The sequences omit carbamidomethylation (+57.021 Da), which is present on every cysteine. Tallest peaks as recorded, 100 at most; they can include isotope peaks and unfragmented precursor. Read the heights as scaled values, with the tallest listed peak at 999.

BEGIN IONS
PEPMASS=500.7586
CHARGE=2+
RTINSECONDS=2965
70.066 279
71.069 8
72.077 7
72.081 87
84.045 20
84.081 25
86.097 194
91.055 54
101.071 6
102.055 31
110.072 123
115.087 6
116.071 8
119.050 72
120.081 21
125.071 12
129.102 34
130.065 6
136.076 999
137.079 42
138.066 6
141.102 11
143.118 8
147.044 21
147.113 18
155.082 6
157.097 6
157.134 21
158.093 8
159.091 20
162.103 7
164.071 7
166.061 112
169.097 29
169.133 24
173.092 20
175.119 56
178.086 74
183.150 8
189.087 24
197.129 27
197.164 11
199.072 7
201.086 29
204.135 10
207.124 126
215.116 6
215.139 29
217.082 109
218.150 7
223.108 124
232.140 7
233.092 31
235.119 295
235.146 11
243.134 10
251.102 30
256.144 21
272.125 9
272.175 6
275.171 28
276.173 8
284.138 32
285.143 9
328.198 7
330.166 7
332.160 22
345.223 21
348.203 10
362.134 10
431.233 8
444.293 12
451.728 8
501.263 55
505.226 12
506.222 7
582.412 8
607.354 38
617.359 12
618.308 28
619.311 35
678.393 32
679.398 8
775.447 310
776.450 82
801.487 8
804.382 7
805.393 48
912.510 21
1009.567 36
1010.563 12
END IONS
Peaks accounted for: {"70.066": "P immonium", "71.069": "P immonium 13C", "72.081": "V immonium", "84.081": "K-NH3 immonium", "86.097": "L/I immonium", "129.102": "y1-H2O+", "147.113": "y1+", "159.091": "W immonium", "169.133": "a2+", "197.129": "b2+", "204.135": "y2+", "275.171": "y3+", "276.173": "y3+ 13C", "505.226": "y5+", "618.308": "y6+", "804.382": "y7+"}
Match: VPWIDDAGK
How sure: firm
Modifications: none | Molecular formula: C46H69N11O14 | Calculated monoisotopic mass: 999.5025 Da | Intensity explained: 18% | Bond coverage: 6 of 8 | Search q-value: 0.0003 | Neutral mass: 999.503 Da | Stretches of unproven order: V1-P2
Probably co-isolated: YSELPHPAYVLGR (3+), giving y1+ 175.119, y2+ 232.140, b2+ 251.102, y3+ 345.223, y4+ 444.293, y5+ 607.354, y6+ 678.393, y7+ 775.447, y8+ 912.510

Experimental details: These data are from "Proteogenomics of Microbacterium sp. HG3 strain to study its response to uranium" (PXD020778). The material is from Microbacterium sp. Experimental condition: strain: HG3. Proteins were subjected to digestion with trypsin. The experiment used Q Exactive HF as its mass spectrometer.